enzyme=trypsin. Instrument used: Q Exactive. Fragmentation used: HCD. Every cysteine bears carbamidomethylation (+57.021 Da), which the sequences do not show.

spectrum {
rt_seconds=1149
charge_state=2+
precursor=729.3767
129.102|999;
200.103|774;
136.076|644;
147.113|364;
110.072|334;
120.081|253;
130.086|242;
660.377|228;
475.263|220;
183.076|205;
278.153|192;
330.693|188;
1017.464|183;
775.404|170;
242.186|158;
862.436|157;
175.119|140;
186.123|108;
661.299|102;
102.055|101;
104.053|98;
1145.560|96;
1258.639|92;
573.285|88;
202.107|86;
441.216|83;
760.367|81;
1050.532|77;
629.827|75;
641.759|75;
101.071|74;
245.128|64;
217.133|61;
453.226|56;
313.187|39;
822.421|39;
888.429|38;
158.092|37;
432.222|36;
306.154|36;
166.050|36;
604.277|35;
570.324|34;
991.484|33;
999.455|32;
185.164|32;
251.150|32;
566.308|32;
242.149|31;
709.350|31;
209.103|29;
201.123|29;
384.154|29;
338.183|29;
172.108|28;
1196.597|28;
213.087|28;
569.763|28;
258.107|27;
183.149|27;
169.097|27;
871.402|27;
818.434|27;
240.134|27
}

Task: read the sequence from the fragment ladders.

The neutral mass is 1456.739 Da for the 2+ precursor at m/z 729.3767.

y ladder from the C-terminus, baseline water + proton = 19.018:
y1 147.113: +128.095 = K
y2 278.153: +131.040 = M
y3 441.216: +163.063 = Y
y4 604.277: +163.061 = Y
y5 661.299: +57.022 = G
y6 760.367: +99.068 = V
y7 888.429: +128.062 = Q
y8 1017.464: +129.035 = E
y9 1145.560: +128.096 = K
y10 1258.639: +113.079 = L/I
What remains between the final y ion and the whole peptide (MH+)? 199.11 = a gap that may be A + Q (this step gives no order)

b series | from N-terminus | start H+ (1.007):
b2 200.103: +199.096 = a gap that may be A + Q (this step gives no order)
b3 313.187: +113.084 = L/I
b5 570.324: +257.137 = a gap that may be E + K, or R + T (this step gives no order)

From these steps alone: [gap 199.096]LKEQVGYYMK. Each L may be isoleucine.

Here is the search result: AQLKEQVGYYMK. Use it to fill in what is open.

Gap 199.096 -> AQ (199.096)
Its calculated mass is 1456.738 Da, and the precursor gives 1456.739.

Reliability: 99%
Peak labels: 101.071 = imm Q; 102.055 = imm E; 104.053 = imm M; 129.102 = y1-18; 130.086 = y1-17; 136.076 = imm Y; 147.113 = y1; 172.108 = a2; 183.076 = b2-17; 200.103 = b2; 242.149 = int. QL; 242.186 = int. LK; 258.107 = int. EQ; 278.153 = y2; 313.187 = b3; 384.154 = int. GYY; 441.216 = y3; 570.324 = b5; 573.285 = y9^2; 604.277 = y4; 629.827 = y10^2; 661.299 = y5; 760.367 = y6; 871.402 = y7-17; 888.429 = y7; 999.455 = y8-18; 1017.464 = y8; 1145.560 = y9; 1258.639 = y10